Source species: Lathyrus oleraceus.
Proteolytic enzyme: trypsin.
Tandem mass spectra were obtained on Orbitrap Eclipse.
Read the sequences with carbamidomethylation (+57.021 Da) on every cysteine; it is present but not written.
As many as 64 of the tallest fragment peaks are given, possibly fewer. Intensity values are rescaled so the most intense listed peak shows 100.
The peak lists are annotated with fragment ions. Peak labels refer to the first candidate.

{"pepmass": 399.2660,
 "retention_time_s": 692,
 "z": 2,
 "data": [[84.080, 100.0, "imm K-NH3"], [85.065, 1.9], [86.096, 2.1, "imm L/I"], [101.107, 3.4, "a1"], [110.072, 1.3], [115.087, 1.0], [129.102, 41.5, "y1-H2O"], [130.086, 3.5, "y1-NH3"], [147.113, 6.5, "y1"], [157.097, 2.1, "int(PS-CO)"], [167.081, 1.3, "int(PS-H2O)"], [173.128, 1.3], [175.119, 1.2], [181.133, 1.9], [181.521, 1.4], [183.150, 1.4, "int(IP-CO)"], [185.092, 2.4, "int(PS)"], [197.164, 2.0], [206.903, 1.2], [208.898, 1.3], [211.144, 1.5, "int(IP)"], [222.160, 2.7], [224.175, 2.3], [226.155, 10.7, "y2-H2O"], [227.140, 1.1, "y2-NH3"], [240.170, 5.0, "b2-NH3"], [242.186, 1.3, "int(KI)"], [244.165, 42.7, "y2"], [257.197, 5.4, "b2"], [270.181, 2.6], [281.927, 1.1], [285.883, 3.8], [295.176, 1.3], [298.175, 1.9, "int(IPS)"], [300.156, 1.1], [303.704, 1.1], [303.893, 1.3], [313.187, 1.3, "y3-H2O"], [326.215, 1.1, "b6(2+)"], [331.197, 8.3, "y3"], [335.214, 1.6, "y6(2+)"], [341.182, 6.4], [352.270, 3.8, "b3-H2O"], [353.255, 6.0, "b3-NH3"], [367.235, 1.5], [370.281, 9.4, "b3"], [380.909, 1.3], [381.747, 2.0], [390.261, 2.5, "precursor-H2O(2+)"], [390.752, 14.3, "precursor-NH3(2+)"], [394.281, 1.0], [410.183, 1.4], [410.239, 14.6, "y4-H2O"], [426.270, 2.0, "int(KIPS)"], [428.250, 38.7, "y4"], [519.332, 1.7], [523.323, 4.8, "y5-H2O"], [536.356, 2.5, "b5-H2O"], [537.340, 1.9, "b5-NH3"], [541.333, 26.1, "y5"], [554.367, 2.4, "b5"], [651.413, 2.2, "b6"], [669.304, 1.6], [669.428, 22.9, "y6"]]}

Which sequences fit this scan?
KKIPSPK
Match confidence: confident

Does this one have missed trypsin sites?
The missed-cleavage count is 2, with no cut after K1 and K2.